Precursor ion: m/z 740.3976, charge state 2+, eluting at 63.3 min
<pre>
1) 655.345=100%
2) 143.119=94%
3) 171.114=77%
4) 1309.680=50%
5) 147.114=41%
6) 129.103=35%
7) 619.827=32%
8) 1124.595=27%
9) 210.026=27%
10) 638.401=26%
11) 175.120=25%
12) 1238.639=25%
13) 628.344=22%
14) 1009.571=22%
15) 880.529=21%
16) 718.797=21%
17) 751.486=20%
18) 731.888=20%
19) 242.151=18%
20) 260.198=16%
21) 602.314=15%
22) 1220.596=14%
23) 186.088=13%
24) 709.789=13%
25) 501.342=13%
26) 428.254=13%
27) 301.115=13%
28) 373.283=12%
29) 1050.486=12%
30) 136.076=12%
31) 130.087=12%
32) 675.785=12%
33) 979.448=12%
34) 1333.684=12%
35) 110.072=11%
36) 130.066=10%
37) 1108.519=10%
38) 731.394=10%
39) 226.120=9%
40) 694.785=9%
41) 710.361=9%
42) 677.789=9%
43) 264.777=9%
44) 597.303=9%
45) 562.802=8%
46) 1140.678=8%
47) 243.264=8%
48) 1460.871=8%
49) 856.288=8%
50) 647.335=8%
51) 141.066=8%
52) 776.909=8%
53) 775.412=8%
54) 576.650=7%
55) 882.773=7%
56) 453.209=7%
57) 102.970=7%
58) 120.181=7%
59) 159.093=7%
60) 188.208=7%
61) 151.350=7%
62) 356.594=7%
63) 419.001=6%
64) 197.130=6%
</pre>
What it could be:
1) AVANDEELHQLLK (99%)
Modifications: none
Formula: C64H106N18O22
Calculated monoisotopic mass: 1478.7729 Da
Error: +5.2 ppm
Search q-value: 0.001
Precursor neutral mass: 1478.781 Da
Termini: one end was not made by the enzyme
Assigned peaks: y11++ at 655.35, a2 at 143.12, b2 at 171.11, y11 at 1309.68, y1 at 147.11, y1-H2O at 129.10, y10++ at 619.83, y9 at 1124.60, y5 at 638.40, y10 at 1238.64, y8 at 1009.57, y7 at 880.53, y6 at 751.49, prec-NH3++ at 731.89, b3 at 242.15, y2 at 260.20, b11 at 1220.60, internal AN at 186.09, y4 at 501.34, internal AND at 301.12, y3 at 373.28, y1-NH3 at 130.09, b9 at 979.45, b12 at 1333.68, imm(H) at 110.07, prec-H2O++ at 731.39, y9++ at 562.80, b5-H2O at 453.21

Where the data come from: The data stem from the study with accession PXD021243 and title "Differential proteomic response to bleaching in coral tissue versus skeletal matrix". Conditions of this sample: organism: Montipora capitata; material: skeletal matrix; treatment: non-bleached. Peptides were generated by digestion with trypsin. For these measurements the instrument was Q Exactive and fragmentation was done by HCD.